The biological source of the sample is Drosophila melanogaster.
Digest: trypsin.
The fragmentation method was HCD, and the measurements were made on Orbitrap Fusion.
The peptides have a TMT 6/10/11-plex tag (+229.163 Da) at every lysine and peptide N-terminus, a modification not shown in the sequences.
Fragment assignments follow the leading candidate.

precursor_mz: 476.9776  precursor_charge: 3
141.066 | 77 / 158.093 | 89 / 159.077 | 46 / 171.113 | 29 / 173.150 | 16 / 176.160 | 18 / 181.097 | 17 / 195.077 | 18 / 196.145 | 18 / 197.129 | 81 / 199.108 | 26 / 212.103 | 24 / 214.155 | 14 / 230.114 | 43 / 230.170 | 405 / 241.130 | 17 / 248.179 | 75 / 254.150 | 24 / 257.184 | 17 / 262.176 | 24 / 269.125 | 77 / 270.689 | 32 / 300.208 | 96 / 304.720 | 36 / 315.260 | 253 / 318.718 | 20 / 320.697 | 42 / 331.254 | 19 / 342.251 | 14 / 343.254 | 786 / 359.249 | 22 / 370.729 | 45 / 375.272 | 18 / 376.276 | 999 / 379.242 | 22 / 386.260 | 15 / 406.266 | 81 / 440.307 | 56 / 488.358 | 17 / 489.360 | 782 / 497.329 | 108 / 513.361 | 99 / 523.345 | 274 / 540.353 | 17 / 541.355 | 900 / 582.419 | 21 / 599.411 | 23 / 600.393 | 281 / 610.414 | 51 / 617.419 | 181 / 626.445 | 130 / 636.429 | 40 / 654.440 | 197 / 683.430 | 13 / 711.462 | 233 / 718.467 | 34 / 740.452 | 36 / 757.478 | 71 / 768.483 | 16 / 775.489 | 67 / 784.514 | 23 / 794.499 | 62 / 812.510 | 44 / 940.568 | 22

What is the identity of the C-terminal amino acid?
Lysine, written K.

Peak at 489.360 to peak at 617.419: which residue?
A difference of 128.059 is observed; it matches glutamine (Q), residue mass 128.059.

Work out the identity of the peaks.
376.276 = y1, 489.360 = y2, 617.419 = y3, 718.467 = y4, 775.489 = y5, 343.254 = b1, 440.307 = b2, 541.355 = b3, 654.440 = b4, 711.462 = b5, 812.510 = b6, 940.568 = b7, 359.249 = y1-17, 599.411 = y3-18, 600.393 = y3-17, 757.478 = y5-18, 379.242 = y5-18^2, 523.345 = b3-18, 636.429 = b4-18, 794.499 = b6-18, 315.260 = a1, 513.361 = a3, 626.445 = a4, 784.514 = a6, 141.066 = int. GT-18, 159.077 = int. GT, 171.113 = int. IG, 181.097 = int. PT-18, 199.108 = int. PT, 212.103 = int. TQ-18, 230.114 = int. TQ, 230.170 = intact tag

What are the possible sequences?
IPTIGTQLK
Posterior probability: 0.99
Not ruled out: none in contention